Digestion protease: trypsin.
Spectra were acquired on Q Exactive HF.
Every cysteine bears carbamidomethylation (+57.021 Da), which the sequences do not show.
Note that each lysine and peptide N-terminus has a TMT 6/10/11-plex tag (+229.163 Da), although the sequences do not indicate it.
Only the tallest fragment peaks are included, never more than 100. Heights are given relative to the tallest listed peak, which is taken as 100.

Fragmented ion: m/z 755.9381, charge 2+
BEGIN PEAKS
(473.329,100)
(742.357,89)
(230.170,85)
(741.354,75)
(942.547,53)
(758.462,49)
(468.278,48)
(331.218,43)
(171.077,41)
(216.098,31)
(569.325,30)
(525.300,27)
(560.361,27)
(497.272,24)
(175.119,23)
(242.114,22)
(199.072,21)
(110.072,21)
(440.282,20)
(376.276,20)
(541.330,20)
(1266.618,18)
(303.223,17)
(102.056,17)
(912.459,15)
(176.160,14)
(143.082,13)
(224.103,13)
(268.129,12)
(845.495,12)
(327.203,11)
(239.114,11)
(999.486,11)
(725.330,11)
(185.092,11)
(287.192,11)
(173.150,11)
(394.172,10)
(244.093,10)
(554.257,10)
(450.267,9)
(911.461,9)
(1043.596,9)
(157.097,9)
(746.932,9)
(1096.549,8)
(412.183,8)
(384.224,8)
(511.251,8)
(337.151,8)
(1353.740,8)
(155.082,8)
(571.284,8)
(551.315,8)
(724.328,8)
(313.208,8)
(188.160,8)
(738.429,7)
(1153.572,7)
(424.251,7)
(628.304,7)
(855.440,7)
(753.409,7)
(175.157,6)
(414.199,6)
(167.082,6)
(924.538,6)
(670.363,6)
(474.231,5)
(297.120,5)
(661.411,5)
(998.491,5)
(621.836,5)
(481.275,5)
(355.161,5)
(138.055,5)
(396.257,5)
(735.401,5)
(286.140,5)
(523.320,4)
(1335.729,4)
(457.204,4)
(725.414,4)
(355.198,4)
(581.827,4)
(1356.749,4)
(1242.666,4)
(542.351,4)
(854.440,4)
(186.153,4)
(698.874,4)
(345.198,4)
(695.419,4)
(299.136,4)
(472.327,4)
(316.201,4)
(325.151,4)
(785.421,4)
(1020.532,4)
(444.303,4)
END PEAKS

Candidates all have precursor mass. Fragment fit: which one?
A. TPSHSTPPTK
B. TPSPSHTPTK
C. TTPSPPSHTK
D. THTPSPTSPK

Pick D, THTPSPTSPK. Compare the matched b and y ions: 2 for A, 3 for B, 2 for C and 12 for D.

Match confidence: 0.99
Peak labels: 110.07 [Imm-H] | 230.17 [whole tag] | 268.13 [int(TPS-H2O)] | 286.14 [int(TPS)] | 303.22 [a1] | 331.22 [b1] | 376.28 [y1] | 440.28 [a2] | 450.27 [b2-H2O] | 468.28 [b2] | 473.33 [y2] | 541.33 [a3] | 542.35 [y3-H2O] | 551.32 [b3-H2O] | 560.36 [y3] | 569.33 [b3] | 581.83 [y9-H2O^2] | 661.41 [y4] | 725.41 [a5] | 735.40 [b5-H2O] | 746.93 [parent-H2O^2] | 753.41 [b5] | 758.46 [y5] | 845.50 [y6] | 924.54 [y7-H2O] | 942.55 [y7] | 1020.53 [b8-H2O] | 1043.60 [y8]